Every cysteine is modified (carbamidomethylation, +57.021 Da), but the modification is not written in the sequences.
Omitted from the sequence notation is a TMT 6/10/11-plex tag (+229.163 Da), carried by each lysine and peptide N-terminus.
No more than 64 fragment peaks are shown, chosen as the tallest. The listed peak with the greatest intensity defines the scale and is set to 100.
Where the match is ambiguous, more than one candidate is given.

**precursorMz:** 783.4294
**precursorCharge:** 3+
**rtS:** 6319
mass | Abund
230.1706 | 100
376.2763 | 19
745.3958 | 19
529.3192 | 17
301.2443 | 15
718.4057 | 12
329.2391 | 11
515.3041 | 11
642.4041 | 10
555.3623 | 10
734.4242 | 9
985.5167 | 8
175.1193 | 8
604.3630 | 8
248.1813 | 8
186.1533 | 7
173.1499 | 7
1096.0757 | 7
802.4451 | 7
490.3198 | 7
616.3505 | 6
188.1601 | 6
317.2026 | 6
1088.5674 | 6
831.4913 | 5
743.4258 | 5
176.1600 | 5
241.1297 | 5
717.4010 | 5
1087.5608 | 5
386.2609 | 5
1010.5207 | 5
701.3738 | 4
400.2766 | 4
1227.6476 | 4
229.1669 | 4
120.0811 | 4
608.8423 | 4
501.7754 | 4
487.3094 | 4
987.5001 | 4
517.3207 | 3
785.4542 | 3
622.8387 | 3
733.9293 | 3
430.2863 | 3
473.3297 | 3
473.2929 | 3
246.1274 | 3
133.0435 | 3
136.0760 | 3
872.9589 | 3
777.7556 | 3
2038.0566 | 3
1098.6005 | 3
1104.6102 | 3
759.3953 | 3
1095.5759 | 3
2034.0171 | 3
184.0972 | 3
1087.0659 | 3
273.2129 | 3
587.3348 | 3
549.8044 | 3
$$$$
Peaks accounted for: 376.2763 y1, 490.3198 y2, 604.3630 y3, 718.4057 y4, 831.4913 y5, 1104.6102 y7, 802.4451 y11++, 1010.5207 y15++, 329.2391 b1, 386.2609 b2, 515.3041 b3, 616.3505 b4, 745.3958 b5, 501.7754 b7++, 622.8387 b9++, 759.3953 b11++, 872.9589 b13++, 473.2929 y2-NH3, 587.3348 y3-NH3, 701.3738 y4-NH3, 985.5167 b7-NH3, 1098.6005 b8-NH3, 549.8044 b8-NH3++, 1227.6476 b9-NH3, 301.2443 a1, 487.3094 a3, 717.4010 a5, 777.7556 precursor-NH3+++, 133.0435 imm C(cam), 230.1706 whole tag
Top hit: VGETETRLECLLNNNK, probability 99%
Mods: only the fixed ones | Chemical formula: C93[13C]8H172N26[15N]2O33S | Explained intensity: 62% | Bond coverage: 12 of 15 | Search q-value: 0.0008 | Order not fixed by the main ion series: T6-R7, L8-E9, C10-L11

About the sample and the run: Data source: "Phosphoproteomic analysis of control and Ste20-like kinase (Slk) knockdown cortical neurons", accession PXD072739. The biological material was derived from Mus musculus. Conditions of this sample: material: cultured cortical neurons; time: 14-15 days in vitro; medium: Basal Medium Eagle with B-27, FBS, glucose, L-glutamine; extract: phosphopeptide enrichment; mixed conditions: control vector (channels 126-128C) and Slk knockdown shRNA (channels 129N-131). Digestion of the proteins employed trypsin. Data were collected with HCD fragmentation on Q Exactive.